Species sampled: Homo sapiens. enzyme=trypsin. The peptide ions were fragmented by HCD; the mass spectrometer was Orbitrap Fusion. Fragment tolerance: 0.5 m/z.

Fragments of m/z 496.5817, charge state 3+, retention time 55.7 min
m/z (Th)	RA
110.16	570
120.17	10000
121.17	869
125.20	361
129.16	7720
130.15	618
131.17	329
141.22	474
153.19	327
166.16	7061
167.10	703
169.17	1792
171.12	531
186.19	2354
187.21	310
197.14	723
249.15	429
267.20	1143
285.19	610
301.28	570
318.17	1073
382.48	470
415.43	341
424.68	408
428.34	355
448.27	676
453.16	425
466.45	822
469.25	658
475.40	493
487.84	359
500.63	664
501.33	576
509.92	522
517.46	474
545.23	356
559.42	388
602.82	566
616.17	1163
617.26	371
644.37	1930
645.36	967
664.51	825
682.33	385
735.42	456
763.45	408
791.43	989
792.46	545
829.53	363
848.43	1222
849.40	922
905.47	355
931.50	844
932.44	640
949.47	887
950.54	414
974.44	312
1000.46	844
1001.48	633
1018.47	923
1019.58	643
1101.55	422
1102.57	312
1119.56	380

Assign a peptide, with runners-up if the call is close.
GKPVYHFFGTSTF
Match confidence: very strong, 99%
Lower-ranked matches: none close

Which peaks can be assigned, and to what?
120.17  imm. F
166.16  y1+
186.19  b2+
169.17  b2-NH3+
267.20  y2+
664.51  b6-H2O+
110.16  imm. H
382.48  b4+
249.15  y2-H2O+
682.33  b6+
829.53  b7+
415.43  b7++

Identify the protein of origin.
All-trans-retinol dehydrogenase [NAD(+)] ADH4 (ADH4, P08319), residues 140 to 152.